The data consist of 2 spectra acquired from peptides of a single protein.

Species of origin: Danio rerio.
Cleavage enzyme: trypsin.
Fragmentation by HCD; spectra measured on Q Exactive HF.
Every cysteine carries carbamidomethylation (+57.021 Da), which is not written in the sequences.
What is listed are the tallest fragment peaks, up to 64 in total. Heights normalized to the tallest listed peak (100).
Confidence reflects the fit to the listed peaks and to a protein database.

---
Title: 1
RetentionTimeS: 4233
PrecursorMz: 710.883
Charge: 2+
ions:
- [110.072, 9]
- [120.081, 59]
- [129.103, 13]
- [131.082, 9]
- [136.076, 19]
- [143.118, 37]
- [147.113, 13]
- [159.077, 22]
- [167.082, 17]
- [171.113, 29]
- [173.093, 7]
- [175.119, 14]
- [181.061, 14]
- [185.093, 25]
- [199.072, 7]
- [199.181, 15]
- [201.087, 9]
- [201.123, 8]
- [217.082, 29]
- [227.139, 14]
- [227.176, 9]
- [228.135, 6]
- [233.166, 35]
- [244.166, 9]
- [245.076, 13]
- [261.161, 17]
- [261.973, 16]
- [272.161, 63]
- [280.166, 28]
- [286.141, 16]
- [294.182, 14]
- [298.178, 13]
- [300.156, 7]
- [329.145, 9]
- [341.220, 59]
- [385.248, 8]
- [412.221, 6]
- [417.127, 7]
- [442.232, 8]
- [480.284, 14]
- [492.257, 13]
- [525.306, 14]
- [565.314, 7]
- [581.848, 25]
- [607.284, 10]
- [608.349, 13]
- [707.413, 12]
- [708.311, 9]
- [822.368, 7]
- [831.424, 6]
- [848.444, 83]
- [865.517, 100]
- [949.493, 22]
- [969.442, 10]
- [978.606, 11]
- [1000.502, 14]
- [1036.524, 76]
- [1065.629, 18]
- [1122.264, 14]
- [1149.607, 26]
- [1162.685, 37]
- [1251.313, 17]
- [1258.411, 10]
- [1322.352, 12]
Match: SALLSTPWYLNR
Certainty: almost certain
Could also be: n/a
Labelled peaks: 848.444 y6, 1036.524 y8, 272.161 b3, 1149.607 y9, 949.493 y7, 159.077 b2, 136.076 Y immonium, 286.141 int(STP), 175.119 y1, 131.082 a2, 244.166 a3, 385.248 b4, 565.314 y4, 831.424 y6-NH3

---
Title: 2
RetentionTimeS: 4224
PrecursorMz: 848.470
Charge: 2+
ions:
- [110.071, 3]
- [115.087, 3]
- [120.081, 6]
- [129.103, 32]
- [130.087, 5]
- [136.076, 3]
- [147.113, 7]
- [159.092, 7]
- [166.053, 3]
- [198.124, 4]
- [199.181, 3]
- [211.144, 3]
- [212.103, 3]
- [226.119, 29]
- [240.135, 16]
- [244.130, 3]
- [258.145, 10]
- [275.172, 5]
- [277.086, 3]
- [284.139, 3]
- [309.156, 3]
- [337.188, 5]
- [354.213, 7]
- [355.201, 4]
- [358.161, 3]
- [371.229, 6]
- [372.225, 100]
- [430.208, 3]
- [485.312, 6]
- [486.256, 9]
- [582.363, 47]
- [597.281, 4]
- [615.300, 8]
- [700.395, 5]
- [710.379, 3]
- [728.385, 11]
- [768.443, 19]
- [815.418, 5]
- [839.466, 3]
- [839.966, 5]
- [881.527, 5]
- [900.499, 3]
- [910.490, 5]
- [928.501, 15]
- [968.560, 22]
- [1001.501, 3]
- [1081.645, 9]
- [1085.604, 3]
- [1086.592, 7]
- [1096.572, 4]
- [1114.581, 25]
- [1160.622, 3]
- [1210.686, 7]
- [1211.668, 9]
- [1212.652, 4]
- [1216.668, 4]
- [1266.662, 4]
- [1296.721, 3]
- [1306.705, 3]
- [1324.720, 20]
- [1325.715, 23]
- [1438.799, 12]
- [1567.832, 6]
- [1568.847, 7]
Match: KELDEISLWPLPQK
Certainty: almost certain
Could also be: n/a
Labelled peaks: 372.225 y3, 582.363 y5, 129.103 y1-H2O, 226.119 int(PQ), 1114.581 b9, 1325.715 y11, 968.560 y8, 1324.720 b11, 768.443 y6, 240.135 b2-H2O, 928.501 b8, 1438.799 y12, 728.385 b6, 258.145 b2, 486.256 b4, 1081.645 y9, 615.300 b5, 147.113 y1, 1086.592 a9, 1210.686 y10, 159.092 W immonium, 354.213 y3-H2O, 1568.847 y13 iso1, 371.229 b3, 1567.832 y13, 485.312 y4, 881.527 y7, 275.172 y2, 839.966 precursor-NH3++, 130.087 y1-NH3, 700.395 a6, 910.490 b8-H2O, 815.418 b7, 1096.572 b9-H2O, 198.124 int(PQ-CO), 355.201 y3-NH3, 358.161 int(ELD), 1296.721 a11, 1306.705 b11-H2O, 710.379 b6-H2O, 839.466 precursor-H2O++, 211.144 int(PL), 284.139 int(WP)

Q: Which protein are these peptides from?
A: Beta-hexosaminidase (hexb, A0A8M2BJ34).

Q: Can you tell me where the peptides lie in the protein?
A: KELDEISLWPLPQK (30-43), SALLSTPWYLNR (426-437).

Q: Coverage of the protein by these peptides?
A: 26 of 542 amino acid residues (5%).